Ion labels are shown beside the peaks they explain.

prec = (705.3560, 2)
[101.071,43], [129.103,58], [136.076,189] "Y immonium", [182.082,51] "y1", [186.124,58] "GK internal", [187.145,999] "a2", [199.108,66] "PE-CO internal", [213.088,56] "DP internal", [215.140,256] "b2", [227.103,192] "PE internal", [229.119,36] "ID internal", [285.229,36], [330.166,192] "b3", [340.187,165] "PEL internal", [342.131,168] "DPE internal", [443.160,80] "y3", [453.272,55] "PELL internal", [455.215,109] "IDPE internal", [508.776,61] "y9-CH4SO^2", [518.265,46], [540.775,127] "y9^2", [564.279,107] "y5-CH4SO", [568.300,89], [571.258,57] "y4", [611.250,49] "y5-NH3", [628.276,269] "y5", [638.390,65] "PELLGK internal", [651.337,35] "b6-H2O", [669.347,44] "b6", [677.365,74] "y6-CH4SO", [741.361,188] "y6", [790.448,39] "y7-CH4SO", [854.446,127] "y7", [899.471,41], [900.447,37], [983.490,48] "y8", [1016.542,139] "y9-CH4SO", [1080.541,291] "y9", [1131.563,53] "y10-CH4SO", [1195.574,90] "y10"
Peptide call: TIDPELLGKM[+15.9949]NY - very high
Chemical formula: C62H100N14O21S | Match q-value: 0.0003 | Protein match: N-acetylglucosamine-6-sulfatase (GNS, P15586) | Position in protein: 494-505 | Order not fixed by the main ion series: T1-I2, M10-N11

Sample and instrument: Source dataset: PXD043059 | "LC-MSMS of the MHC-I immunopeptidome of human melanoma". The origin of the sample is Homo sapiens. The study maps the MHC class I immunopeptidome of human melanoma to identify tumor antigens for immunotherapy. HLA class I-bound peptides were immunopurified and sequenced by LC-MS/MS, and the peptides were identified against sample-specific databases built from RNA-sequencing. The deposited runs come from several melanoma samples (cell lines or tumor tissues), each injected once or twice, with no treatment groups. Recorded for this sample: extract: MHC class I immunoprecipitated peptides. The peptides went into the measurement without being digested by a protease. Data acquired on orbitrap.